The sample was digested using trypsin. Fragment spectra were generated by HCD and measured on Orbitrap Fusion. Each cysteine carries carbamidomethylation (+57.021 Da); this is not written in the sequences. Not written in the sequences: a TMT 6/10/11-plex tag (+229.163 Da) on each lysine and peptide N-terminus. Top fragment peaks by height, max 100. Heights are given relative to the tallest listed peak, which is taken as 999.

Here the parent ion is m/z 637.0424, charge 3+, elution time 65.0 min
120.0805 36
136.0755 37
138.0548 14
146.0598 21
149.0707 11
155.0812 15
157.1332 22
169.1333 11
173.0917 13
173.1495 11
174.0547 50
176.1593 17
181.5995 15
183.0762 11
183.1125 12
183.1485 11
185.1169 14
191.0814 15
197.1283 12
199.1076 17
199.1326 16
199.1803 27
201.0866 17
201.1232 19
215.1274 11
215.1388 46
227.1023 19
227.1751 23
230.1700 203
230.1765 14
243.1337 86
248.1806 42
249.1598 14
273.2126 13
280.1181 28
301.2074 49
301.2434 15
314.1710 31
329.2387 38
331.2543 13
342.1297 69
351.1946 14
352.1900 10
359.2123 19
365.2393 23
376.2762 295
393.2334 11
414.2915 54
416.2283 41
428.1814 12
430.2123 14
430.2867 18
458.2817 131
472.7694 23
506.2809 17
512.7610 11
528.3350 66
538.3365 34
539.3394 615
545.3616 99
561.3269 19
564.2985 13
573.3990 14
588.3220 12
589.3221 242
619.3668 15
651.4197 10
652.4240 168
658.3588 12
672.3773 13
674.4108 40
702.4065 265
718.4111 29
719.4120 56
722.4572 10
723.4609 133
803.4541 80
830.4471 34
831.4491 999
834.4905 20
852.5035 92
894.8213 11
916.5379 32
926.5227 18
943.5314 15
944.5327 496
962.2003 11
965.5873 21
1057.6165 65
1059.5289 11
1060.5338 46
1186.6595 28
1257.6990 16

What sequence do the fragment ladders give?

The precursor ion (m/z 637.0424, charge 3+) has a neutral mass of 1908.105 Da.

The y series is read from the C-terminus and starts from water plus a proton (19.018):
y1 376.2762: +357.2584 = K(+229.16)
y2 539.3394: +163.0632 = Y
y3 652.4240: +113.0846 = L/I
y4 723.4609: +71.0369 = A
y5 852.5035: +129.0426 = E
y6 965.5873: +113.0838 = L/I
Spacing between the final y ion and MH+: 943.53 = a gap, not read here

Take a proton (1.007) as the start and read the b series from the N-terminus:
b1 329.2387: +328.2314 = V with the terminal +229.16
b2 458.2817: +129.0430 = E
b3 589.3221: +131.0404 = M
b4 702.4065: +113.0844 = L/I
b5 831.4491: +129.0426 = E
b6 944.5327: +113.0836 = L/I
b7 1057.6165: +113.0838 = L/I
b8 1186.6595: +129.0430 = E
b9 1257.6990: +71.0395 = A
Step from the last b ion to MH+ less water: 633.40 = a gap, not read here

The sequence assigned to this spectrum is VEMLEIIEAIYK, and its computed mass is 1908.105 Da. Telling L from I takes more than these masses.

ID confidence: 0.99
Annotated peaks: 831.4491 = b5, 539.3394 = y2, 944.5327 = b6, 376.2762 = y1, 702.4065 = b4, 589.3221 = b3, 230.1700 = whole tag, 652.4240 = y3, 723.4609 = y4, 458.2817 = b2, 852.5035 = y5, 243.1337 = internal LE, 803.4541 = a5, 1057.6165 = b7, 215.1388 = internal LE-CO, 674.4108 = a4, 329.2387 = b1, 136.0755 = immonium Y, 916.5379 = a6, 314.1710 = internal IEA, 1186.6595 = b8, 199.1803 = internal II-CO, 227.1751 = internal II, 965.5873 = y6, 834.4905 = y5-H2O, 561.3269 = a3, 926.5227 = b6-H2O, 430.2867 = a2, 201.0866 = internal EA, 1257.6990 = b9, 301.2434 = a1, 173.0917 = internal EA-CO, 183.0762 = internal EA-H2O